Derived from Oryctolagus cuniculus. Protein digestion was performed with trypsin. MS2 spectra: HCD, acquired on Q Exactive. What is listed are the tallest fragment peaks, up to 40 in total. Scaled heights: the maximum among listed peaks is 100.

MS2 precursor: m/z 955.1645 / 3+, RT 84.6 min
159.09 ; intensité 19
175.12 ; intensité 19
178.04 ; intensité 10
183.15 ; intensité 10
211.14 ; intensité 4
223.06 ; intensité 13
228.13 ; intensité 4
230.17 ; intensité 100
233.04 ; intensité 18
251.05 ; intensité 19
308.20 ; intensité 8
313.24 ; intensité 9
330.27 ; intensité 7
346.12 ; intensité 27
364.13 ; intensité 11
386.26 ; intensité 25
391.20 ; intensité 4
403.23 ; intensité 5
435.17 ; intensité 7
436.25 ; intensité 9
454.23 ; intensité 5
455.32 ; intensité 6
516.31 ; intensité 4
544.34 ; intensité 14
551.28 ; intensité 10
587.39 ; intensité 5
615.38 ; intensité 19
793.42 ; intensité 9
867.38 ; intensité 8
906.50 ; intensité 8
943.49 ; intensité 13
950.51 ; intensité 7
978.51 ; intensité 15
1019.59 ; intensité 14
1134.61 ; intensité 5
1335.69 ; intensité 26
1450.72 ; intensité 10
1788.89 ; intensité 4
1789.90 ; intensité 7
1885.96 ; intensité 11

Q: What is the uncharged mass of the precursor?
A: In daltons, 2862.472, from (m/z − 1.00728) × 3.

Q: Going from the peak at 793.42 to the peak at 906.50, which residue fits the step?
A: The residue matching the gap of 113.08 is leucine or isoleucine (L/I), residue mass 113.08.

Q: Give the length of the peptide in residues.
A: 23 residues long.

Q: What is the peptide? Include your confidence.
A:
- C[+45.9877]TLAWK[+229.1629]PPLQDGGSDIINYIVER, 99%

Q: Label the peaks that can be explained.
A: 159.09 (immonium W); 175.12 (y1); 183.15 (internal-PL-CO); 211.14 (internal-PL); 223.06 (a2); 228.13 (internal-IN); 230.17 (intact tag); 233.04 (b2-H2O); 251.05 (b2); 308.20 (internal-PPL); 346.12 (b3-H2O); 364.13 (b3); 391.20 (internal-INY); 403.23 (y3); 435.17 (b4); 436.25 (internal-PPLQ); 454.23 (internal-PLQD); 455.32 (internal-K[+229.1629]P); 516.31 (y4); 544.34 (internal-WK[+229.1629]); 551.28 (internal-PPLQD); 615.38 (internal-AWK[+229.1629]); 793.42 (y6); 906.50 (y7); 943.49 (y17++); 950.51 (a6); 978.51 (b6); 1019.59 (y8); 1134.61 (y9); 1335.69 (y12); 1450.72 (y13); 1885.96 (y17)

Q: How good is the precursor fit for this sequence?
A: The theoretical m/z is 955.1610, which gives an error of +3.7 ppm.

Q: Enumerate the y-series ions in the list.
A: y1, y3, y4, y6, y7, y8, y9, y12, y13 and y17.

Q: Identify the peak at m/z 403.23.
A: The ion y3 accounts for m/z 403.23: the last 3 residues (VER), charge 1+.